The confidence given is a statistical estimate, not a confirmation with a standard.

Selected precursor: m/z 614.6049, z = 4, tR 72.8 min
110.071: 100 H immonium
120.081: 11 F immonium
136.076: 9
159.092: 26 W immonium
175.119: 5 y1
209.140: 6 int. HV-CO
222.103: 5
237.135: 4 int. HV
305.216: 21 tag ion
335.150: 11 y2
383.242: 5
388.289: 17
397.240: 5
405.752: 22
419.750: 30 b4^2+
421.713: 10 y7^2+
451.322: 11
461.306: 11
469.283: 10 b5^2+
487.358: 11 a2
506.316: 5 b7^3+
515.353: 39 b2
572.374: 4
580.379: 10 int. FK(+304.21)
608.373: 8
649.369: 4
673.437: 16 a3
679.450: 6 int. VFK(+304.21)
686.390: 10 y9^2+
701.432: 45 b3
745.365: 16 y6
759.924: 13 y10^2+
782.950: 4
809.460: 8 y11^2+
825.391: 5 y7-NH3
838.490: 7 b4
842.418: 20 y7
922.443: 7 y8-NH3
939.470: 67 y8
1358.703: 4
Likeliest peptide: (+304.21)-PLWHVFK(+304.21)PPPALEC(+57.02)R, probability 0.99
Explained intensity: 83%; Cleavages seen: 10 of 14; Organism: Homo sapiens; Measured neutral mass: 2454.390 Da; Stretches of unproven order: P1-L2, P10-E13

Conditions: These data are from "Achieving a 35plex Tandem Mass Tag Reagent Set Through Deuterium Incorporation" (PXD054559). organism=Homo sapiens. Peptides were generated by digestion with trypsin. MS/MS fragmentation: HCD.